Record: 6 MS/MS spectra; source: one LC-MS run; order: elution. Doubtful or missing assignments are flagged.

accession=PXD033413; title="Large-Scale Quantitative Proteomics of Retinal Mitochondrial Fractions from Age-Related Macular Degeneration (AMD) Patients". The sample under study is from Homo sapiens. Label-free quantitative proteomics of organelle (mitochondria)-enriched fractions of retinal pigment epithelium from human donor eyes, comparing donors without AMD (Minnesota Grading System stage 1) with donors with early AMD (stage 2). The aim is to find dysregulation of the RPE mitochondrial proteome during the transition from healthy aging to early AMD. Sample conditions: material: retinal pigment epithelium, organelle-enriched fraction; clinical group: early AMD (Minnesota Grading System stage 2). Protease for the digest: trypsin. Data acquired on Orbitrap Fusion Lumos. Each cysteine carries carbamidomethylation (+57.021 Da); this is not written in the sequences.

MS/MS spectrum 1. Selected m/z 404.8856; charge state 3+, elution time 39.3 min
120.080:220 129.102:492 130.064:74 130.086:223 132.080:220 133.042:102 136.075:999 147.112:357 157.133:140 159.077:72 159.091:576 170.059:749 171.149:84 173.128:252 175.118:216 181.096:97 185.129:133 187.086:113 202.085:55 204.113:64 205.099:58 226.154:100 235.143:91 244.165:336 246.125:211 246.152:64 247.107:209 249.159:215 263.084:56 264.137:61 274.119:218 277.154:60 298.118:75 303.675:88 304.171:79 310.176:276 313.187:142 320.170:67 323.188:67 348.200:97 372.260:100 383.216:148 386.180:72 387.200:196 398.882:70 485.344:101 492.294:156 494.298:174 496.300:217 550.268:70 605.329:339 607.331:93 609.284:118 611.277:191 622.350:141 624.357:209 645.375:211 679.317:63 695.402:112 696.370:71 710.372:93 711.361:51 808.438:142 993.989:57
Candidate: QYLYCLKPK (secure)
Mods: only the fixed ones; Precursor mass error: -1.9 ppm
Assigned peaks: imm(Y) = 136.08, y1-H2O = 129.10, y1 = 147.11, y2 = 244.17, y1-NH3 = 130.09, b2-H2O = 274.12, y5 = 645.38, b3-H2O = 387.20, y6 = 808.44, imm(C(cam)) = 133.04, y4 = 485.34, y3 = 372.26, y2-H2O = 226.15, parent-H2O(3+) = 398.88, b4-H2O = 550.27, y5(2+) = 323.19, a2 = 264.14

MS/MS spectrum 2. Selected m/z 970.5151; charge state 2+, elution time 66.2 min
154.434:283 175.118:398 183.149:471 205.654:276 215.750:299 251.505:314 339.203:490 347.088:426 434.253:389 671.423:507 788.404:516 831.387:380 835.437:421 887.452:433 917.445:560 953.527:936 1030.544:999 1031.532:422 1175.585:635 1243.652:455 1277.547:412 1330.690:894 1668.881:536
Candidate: ATVPLQSNVIEAAPDMKR (probable)
Mods: none; Precursor mass error: -2.1 ppm
Assigned peaks: y9 = 1030.54, y12 = 1330.69, y8 = 917.45, y15 = 1668.88, y7 = 788.40, int. PLQ = 339.20, y11 = 1243.65, y1 = 175.12, y3 = 434.25

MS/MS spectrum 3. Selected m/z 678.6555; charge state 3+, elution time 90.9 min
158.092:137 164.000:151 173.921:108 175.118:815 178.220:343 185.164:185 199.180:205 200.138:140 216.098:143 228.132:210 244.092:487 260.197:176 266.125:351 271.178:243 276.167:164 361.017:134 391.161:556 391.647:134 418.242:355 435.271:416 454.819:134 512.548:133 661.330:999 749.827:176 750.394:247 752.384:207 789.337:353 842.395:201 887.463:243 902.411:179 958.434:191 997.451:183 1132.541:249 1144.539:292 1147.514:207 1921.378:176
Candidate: HQCSYLINMHVDEFLK (probable)
Mods: only the fixed ones; Precursor mass error: -2.6 ppm
Assigned peaks: b6 = 789.34, b2 = 266.13, y9 = 1132.54, y6 = 750.39, y7 = 887.46, b9 = 1147.51, y12-H2O(2+) = 752.38, b7 = 902.41, y2 = 260.20, b12(2+) = 749.83

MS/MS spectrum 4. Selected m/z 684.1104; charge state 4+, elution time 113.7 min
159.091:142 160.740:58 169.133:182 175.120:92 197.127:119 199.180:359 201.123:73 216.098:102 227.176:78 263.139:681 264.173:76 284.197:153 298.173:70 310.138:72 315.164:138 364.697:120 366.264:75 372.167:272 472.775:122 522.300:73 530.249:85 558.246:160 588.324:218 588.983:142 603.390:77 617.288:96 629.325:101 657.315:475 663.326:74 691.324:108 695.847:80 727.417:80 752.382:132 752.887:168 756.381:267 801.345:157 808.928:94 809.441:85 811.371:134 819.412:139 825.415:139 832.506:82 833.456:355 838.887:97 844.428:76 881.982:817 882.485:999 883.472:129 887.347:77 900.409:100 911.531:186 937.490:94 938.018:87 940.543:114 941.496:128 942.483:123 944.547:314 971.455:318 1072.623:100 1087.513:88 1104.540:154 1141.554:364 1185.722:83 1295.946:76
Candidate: YAHWVVSQPPDMHLKPLMTELLK (secure)
Mods: none; Precursor mass error: -2.1 ppm
Assigned peaks: y15(2+)+i = 882.49, y15(2+) = 881.98, b5 = 657.32, y14(2+) = 833.46, y8 = 944.55, b3 = 372.17, b6 = 756.38, y15(3+) = 588.32, b4 = 558.25, imm(W) = 159.09, b21(3+) = 825.42, int. VSQ = 315.16, y8(2+) = 472.78, int. PPDMHL = 691.32, y16-NH3(2+) = 937.49, a4 = 530.25, y10 = 1185.72, y12(2+) = 727.42, int. PPD = 310.14
Likely also present: LIGLAVDYFDGGK [z=2] - b2 = 227.18, b3 = 284.20, y7 = 801.35, y8 = 900.41, y11 = 1141.55

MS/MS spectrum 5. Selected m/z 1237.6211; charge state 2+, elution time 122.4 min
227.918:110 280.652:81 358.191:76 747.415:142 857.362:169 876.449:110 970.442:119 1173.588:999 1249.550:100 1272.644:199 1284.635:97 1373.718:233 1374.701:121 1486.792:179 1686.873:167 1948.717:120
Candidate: TDSDQQISILTVPAEEPGTFAVR (probable)
Mods: none; Precursor mass error: -2.4 ppm
Assigned peaks: y11 = 1173.59, y13 = 1373.72, y12 = 1272.64, y14 = 1486.79, b8-H2O = 857.36, y16 = 1686.87, y7 = 747.42, b9-H2O = 970.44, y8 = 876.45, b12-NH3 = 1284.64

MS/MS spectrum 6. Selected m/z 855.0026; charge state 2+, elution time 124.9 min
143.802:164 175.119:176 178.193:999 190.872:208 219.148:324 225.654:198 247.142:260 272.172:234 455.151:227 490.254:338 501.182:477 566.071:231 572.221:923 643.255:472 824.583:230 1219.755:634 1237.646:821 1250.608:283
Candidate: FWRPQLLLLVGNPR (uncertain)
Assigned peaks: y11 = 1219.76, b3 = 490.25, y2 = 272.17, y1 = 175.12